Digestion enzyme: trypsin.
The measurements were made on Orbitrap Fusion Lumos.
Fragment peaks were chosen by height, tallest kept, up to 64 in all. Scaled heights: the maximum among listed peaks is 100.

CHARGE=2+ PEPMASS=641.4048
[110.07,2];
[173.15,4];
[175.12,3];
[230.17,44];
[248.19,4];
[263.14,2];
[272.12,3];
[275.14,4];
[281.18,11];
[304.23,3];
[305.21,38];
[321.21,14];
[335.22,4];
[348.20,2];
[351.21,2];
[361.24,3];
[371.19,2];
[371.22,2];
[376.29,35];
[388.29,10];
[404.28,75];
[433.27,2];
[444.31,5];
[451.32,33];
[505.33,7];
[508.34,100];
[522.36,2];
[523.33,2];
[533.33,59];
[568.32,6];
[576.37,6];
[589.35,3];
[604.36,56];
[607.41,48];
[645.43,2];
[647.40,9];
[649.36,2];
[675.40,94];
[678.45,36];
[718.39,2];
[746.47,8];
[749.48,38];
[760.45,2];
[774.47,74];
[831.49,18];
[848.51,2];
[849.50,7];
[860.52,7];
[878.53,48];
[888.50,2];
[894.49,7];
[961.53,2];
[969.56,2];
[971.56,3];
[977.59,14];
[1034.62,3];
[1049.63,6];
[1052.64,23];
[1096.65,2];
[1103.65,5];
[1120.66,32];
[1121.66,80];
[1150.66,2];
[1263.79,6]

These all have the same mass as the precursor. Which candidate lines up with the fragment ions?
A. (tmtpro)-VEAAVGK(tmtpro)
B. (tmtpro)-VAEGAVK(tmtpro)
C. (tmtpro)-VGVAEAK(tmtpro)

(A)
Matched b and y ion counts: 12 for A, 6 for B and 6 for C.

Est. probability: 99%
Fragment annotation: y2 (508.34); b4 (675.40); b1 (404.28); b5 (774.47); b2 (533.33); b3 (604.36); y3 (607.41); y6 (878.53); whole tag (305.21); y5 (749.48); y4 (678.45); a1 (376.29); y1 (451.32); b6 (831.49); a4 (647.40); a5 (746.47); a2 (505.33); y6-H2O (860.52); a3 (576.37); int. EAA (272.12); int. EAAV (371.19)